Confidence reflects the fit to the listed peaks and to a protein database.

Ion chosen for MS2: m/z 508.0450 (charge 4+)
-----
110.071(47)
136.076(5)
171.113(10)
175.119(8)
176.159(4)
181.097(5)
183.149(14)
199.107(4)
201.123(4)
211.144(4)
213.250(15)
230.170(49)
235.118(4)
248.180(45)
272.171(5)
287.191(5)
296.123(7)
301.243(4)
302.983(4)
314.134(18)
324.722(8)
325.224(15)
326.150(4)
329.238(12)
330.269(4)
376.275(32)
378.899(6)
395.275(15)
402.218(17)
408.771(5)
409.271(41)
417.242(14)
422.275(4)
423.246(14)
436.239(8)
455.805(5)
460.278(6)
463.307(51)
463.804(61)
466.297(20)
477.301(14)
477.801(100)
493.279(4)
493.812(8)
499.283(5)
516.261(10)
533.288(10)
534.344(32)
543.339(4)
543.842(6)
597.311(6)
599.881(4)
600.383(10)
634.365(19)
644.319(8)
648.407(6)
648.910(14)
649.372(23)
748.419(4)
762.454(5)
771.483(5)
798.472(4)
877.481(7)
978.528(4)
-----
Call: (+229.16)-VMK(+229.16)HPTDLDASK(+229.16)
Match confidence: secure, 99%
Runners-up: none
Modifications: a TMT 6/10/11-plex tag on the N-terminus, a TMT 6/10/11-plex tag on K3 and a TMT 6/10/11-plex tag on K12
Mass error: -6.8 ppm
Intensity explained: 55%
Bond coverage: 11 of 11
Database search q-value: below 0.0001
Species: Equus caballus
Residues whose order the peaks leave open: none
Fragment annotation:
-----
110.071(47) [immonium H]
136.076(5) [n/a]
171.113(10) [int PT-CO]
175.119(8) [n/a]
176.159(4) [n/a]
181.097(5) [int PT-H2O]
183.149(14) [n/a]
199.107(4) [int PT]
201.123(4) [n/a]
211.144(4) [n/a]
213.250(15) [n/a]
230.170(49) [tag ion]
235.118(4) [int HP]
248.180(45) [n/a]
272.171(5) [n/a]
287.191(5) [n/a]
296.123(7) [int PTD-H2O]
301.243(4) [a1]
302.983(4) [n/a]
314.134(18) [int PTD]
324.722(8) [n/a]
325.224(15) [n/a]
326.150(4) [n/a]
329.238(12) [b1]
330.269(4) [n/a]
376.275(32) [y1]
378.899(6) [n/a]
395.275(15) [n/a]
402.218(17) [n/a]
408.771(5) [n/a]
409.271(41) [b3 2+]
417.242(14) [n/a]
422.275(4) [n/a]
423.246(14) [b7 3+]
436.239(8) [n/a]
455.805(5) [n/a]
460.278(6) [b2]
463.307(51) [y2]
463.804(61) [n/a]
466.297(20) [n/a]
477.301(14) [n/a]
477.801(100) [b4 2+]
493.279(4) [n/a]
493.812(8) [n/a]
499.283(5) [b9 3+]
516.261(10) [n/a]
533.288(10) [n/a]
534.344(32) [y3]
543.339(4) [n/a]
543.842(6) [n/a]
597.311(6) [n/a]
599.881(4) [n/a]
600.383(10) [n/a]
634.365(19) [b7 2+]
644.319(8) [n/a]
648.407(6) [n/a]
648.910(14) [n/a]
649.372(23) [y4]
748.419(4) [b9 2+]
762.454(5) [y5]
771.483(5) [n/a]
798.472(4) [n/a]
877.481(7) [y6]
978.528(4) [y7]
-----

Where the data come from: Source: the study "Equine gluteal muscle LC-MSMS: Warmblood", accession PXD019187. The origin of the sample is Equus caballus. The sample: strain: Warmblood; material: gluteus medius muscle; mixed groups: myofibrillar myopathy and control horses in one TMT10 set; extract: RIPA buffer protein extract, tryptic peptides. Digest: trypsin. Data were collected on Q Exactive HF.